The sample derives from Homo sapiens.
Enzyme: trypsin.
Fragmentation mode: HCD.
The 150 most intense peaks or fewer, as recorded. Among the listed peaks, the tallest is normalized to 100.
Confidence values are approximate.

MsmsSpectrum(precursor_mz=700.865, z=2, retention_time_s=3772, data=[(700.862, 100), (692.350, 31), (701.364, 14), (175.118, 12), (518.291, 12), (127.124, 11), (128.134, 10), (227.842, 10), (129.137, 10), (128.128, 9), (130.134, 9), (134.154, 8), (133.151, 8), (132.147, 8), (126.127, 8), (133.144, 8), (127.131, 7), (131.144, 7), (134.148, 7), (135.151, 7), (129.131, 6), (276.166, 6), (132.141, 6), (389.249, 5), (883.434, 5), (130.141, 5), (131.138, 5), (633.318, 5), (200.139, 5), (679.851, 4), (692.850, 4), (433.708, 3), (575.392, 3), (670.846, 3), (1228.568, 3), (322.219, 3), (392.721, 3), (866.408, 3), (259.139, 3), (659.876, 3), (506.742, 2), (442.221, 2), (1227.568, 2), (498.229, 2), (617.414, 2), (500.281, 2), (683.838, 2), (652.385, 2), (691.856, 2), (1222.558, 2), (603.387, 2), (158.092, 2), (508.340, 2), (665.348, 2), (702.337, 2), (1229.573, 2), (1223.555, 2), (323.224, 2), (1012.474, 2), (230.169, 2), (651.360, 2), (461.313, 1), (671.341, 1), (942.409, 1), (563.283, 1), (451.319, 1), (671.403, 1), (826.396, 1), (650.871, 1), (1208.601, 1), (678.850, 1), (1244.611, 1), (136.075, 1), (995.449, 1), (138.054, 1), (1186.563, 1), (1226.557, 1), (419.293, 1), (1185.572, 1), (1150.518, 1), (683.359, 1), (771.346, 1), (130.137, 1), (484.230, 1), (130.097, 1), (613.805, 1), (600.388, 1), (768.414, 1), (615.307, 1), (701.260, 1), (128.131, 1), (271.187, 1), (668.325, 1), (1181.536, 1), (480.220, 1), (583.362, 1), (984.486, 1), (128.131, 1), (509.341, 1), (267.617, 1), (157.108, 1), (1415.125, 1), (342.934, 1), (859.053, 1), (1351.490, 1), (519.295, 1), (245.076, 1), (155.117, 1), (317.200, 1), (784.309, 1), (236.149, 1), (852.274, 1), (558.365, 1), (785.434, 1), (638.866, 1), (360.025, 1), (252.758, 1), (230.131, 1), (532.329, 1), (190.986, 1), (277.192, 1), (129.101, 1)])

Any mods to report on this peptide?
Yes. Present: a TMTpro tag on the N-terminus and trioxidation on C3.

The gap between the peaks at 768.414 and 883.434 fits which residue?
The residue matching the gap of 115.020 is aspartate (D), residue mass 115.027.

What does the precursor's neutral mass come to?
1399.715 Da, obtained as 2 × (m/z − 1.00728).

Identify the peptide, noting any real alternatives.
[TMTpro]-RRC[Trioxidation]DELTR
Confidence in the match: probable
Runners-up: none close

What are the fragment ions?
  700.862 precursor²⁺
  692.350 precursor-NH3²⁺
  701.364 precursor²⁺ isotope
  175.118 y1
  518.291 y4
  127.124 tag reporter
  128.134 tag reporter
  129.137 tag reporter
  128.128 tag reporter
  130.134 tag reporter
  134.154 tag reporter
  133.151 tag reporter
  132.147 tag reporter
  126.127 tag reporter
  133.144 tag reporter
  127.131 tag reporter
  131.144 tag reporter
  134.148 tag reporter
  135.151 tag reporter
  129.131 tag reporter
  276.166 y2
  132.141 tag reporter
  389.249 y3
  883.434 b4
  130.141 tag reporter
  131.138 tag reporter
  633.318 y5
  692.850 precursor-NH3²⁺ isotope
  433.708 b4-NH3²⁺
  866.408 b4-NH3
  259.139 y2-NH3
  506.742 b5²⁺
  442.221 b4²⁺
  498.229 b5-NH3²⁺
  617.414 b2
  500.281 y4-H2O
  691.856 precursor-H2O²⁺
  158.092 y1-NH3
  1012.474 b5
  461.313 b1
  563.283 b6²⁺
  1208.601 b7-H2O
  995.449 b5-NH3
  130.137 tag reporter
  613.805 b7²⁺
  600.388 b2-NH3
  768.414 b3
  615.307 y5-H2O
  128.131 tag reporter
  984.486 a5
  128.131 tag reporter
  157.108 y1-H2O
  519.295 y4 isotope
  245.076 int. DE
  784.309 y6

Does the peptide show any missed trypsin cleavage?
The missed-cleavage count is 2, with no cut after R1 and R2.

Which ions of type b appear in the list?
b1, b2, b3, b4, b5, b6 and b7.

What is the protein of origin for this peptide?
Probable ATP-dependent RNA helicase DDX5 (DDX5, P17844), residues 352 to 359.